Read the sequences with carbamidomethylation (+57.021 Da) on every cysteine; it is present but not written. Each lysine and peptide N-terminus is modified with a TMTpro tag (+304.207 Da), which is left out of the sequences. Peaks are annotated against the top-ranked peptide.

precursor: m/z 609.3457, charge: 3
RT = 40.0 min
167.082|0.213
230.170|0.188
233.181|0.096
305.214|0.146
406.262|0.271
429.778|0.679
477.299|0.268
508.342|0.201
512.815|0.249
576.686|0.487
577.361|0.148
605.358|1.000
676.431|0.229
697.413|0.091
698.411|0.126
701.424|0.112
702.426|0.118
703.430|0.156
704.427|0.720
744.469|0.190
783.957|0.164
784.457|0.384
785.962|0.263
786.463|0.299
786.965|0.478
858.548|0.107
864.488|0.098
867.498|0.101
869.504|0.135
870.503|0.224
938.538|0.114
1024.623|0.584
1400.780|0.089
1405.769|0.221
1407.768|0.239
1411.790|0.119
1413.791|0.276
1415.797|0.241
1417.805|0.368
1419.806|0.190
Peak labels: {"y2 +GK": 508.342, "y5 +PPR": 858.548, "y5++": 429.778, "b1 +T": 406.262, "b2 +A": 477.299, "b3 +Q": 605.358, "b4 +V": 704.427, "y4-NH3": 744.469, "y7-H3PO4": 1024.623, "y7-H3PO4++": 512.815, "b5-NH3": 784.457, "b6-H3PO4": 870.503, "a3": 577.361, "a4": 676.431, "p-H3PO4+++": 576.686, "tag ion": 305.214}
Potential peptides:
  TAQVPS(+79.97)PPRGK [0.99]
PTMs: phosphorylation on S6 | Mass error: +2.4 ppm | Bonds covered: 6 of 10 | Residues whose order the peaks leave open: P5-S6, P7-R9, G10-K11

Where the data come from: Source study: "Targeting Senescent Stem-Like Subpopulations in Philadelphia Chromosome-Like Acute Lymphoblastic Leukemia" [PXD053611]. This one is from Mus musculus. Recorded for this sample: run type: fraction series; material: leukemia cells from xenograft; health: CRLF2-rearranged Ph-like B-cell acute lymphoblastic leukemia; treatment: ruxolitinib in vivo; extract: TiO2 phosphopeptide enrichment; mixed channels: ruxolitinib 0, 3, 7, 28, 56 days in two xenograft models; fraction: 5. The protease here was trypsin. The fragmentation method was HCD, and the measurements were made on Q Exactive HF.